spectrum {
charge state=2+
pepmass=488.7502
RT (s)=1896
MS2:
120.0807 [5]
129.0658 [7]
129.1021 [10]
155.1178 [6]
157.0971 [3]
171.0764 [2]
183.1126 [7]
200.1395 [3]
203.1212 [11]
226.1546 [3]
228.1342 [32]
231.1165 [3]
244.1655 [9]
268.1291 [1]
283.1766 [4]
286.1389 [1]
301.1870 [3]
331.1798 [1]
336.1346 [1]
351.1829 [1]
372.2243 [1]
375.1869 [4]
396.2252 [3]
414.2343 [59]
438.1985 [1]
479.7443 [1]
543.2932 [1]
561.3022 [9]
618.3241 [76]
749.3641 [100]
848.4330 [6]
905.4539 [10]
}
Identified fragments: imm. F (120.0807) | b2+ (129.0658) | y1-H2O+ (129.1021) | internal GV (157.0971) | internal P(+15.99)G (171.0764) | a3+ (200.1395) | internal VM-CO (203.1212) | y2-H2O+ (226.1546) | b3+ (228.1342) | internal VM (231.1165) | y2+ (244.1655) | internal P(+15.99)GP (268.1291) | y3-H2O+ (283.1766) | y3+ (301.1870) | internal MGF (336.1346) | y7++ (375.1869) | y4-H2O+ (396.2252) | y4+ (414.2343) | parent-H2O++ (479.7443) | y5+ (561.3022) | y6+ (618.3241) | y7+ (749.3641) | y8+ (848.4330) | y9+ (905.4539)
Top hit: AGVMGFP(+15.99)GPK
Chance of being right: 0.99
Other possibilities: none close
Modified residues: oxidation on P7
Calculated mass: 975.4848 Da
Mass error: +1.1 ppm
Share of listed intensity explained: 95%
Bonds covered: 8 of 9
Species: Rattus norvegicus
Specificity: one end was not made by the enzyme

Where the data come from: Sample species: Rattus norvegicus. Decellularized scaffolds trypsin-digested; peptides separated on EASY-nLC 1000 nano-UHPLC, NSI ionization, analysed label-free (4D) on Orbitrap Exploris 480. Conditions of this sample: material: decellularized polycaprolactone fiber reinforced biotube. Proteolysis: trypsin. MS2 fragmentation method: HCD.